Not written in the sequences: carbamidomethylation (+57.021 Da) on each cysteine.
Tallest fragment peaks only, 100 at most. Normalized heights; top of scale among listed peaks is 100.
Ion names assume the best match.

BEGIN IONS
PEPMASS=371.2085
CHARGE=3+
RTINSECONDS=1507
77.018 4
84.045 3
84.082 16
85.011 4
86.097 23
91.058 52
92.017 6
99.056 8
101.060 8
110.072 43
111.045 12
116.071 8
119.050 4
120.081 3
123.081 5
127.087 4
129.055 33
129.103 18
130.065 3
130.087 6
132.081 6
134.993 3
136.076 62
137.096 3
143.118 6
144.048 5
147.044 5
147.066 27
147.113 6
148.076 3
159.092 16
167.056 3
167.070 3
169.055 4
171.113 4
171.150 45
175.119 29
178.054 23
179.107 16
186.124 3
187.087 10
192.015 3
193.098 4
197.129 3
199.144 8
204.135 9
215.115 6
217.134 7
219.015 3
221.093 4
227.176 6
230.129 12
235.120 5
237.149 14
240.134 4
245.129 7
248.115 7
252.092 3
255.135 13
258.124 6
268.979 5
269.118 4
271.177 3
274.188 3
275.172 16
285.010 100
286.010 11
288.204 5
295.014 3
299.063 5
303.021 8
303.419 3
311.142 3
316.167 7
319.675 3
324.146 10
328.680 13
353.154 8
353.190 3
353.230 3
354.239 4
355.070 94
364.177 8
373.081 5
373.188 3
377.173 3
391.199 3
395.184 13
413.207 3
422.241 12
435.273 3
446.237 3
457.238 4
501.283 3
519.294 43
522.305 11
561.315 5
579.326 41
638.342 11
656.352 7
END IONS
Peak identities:
147.113	y1 +K
204.135	y2 +G
275.172	y3 +A
422.241	y4 +F
519.294	y5 +P
656.352	y6 +H
328.680	y6++
457.238	y8++ +AW
199.144	b2 +VV
129.103	y1-H2O
130.087	y1-NH3
186.124	y2-H2O
413.207	y7-NH3++
171.150	a2
316.167	int. PFA
373.188	int. PFAG
395.184	int. AWH
84.082	K-NH3 immonium
110.072	H immonium
120.081	F immonium
159.092	W immonium
Putative peptide: VVAWHPFAGK
Assignment confidence: 99%
Modified residues: none | Formula: C55H78N14O11 | Calculated monoisotopic mass: 1110.5974 Da | Explained intensity: 25% | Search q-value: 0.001 | From protein: Rhamnogalacturonan lyase domain-containing protein (NITINOP_3350, A0A0S4L2P1) | Taxon: Candidatus Nitrospira

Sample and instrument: This sample is of Candidatus Nitrospira inopinata origin. The digesting enzyme was trypsin. Peptides were fragmented with HCD and the spectra were recorded on Q Exactive HF.